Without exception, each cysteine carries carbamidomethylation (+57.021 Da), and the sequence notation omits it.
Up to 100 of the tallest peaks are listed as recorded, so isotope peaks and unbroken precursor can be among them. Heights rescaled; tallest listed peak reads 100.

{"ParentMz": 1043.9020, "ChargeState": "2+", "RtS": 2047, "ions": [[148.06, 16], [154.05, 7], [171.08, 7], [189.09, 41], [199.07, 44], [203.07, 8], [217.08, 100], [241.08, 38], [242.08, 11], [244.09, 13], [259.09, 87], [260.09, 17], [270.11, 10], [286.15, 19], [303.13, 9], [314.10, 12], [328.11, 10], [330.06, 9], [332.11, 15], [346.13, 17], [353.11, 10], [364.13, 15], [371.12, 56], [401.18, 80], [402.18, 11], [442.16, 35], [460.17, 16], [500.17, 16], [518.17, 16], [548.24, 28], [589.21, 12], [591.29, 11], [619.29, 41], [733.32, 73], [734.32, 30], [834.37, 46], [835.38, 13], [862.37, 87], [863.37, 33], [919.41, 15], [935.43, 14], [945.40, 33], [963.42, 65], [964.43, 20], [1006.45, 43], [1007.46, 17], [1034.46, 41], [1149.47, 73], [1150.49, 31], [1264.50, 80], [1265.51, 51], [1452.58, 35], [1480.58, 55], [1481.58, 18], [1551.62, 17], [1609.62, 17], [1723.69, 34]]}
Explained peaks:
| m/z | ion |
|---|---|
| 148.06 | y1 |
| 189.09 | internal SE-CO |
| 199.07 | internal SE-H2O |
| 203.07 | internal DS |
| 217.08 | internal SE |
| 242.08 | internal GDS-H2O |
| 244.09 | internal NE |
| 259.09 | y2-H2O |
| 260.09 | internal GDS |
| 286.15 | b2 |
| 314.10 | internal DSE-H2O |
| 332.11 | internal DSE |
| 346.13 | y3-H2O |
| 364.13 | y3 |
| 401.18 | b3 |
| 402.18 | b3 13C |
| 518.17 | y5-H2O |
| 548.24 | b4 |
| 589.21 | y6-H2O |
| 591.29 | a5 |
| 619.29 | b5 |
| 733.32 | b6 |
| 734.32 | b6 13C |
| 834.37 | a7 |
| 835.38 | a7 13C |
| 862.37 | b7 |
| 863.37 | b7 13C |
| 935.43 | a8 |
| 945.40 | b8-H2O |
| 963.42 | b8 |
| 964.43 | b8 13C |
| 1006.45 | a9 |
| 1007.46 | a9 13C |
| 1034.46 | b9 |
| 1149.47 | b10 |
| 1264.50 | b11 |
| 1265.51 | b11 13C |
| 1452.58 | a13 |
| 1480.58 | b13 |
| 1481.58 | b13 13C |
| 1551.62 | b14 |
| 1723.69 | b16 |
Shortlist:
#1 REDFANETADDSEAGDSEE 0.99
Molecular formula: C81H119N23O42 | Calculated mass: 2085.7883 Da | Intensity explained: 84% | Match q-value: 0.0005 | Protein match: Small ribosomal subunit protein bS6 (rpsF, A6THB1) | Location: 113-131 | Taxon: Klebsiella pneumoniae | Precursor neutral mass: 2085.789 Da | Residues whose order the peaks leave open: R1-E2, S12-E13, G15-D16, S17-E18

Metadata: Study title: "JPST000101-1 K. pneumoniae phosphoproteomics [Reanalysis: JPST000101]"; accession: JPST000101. The sample derives from Klebsiella pneumoniae. Conditions of this sample: extract: phosphopeptide enrichment. Proteins were digested with trypsin. Instrument used: TripleTOF 5600.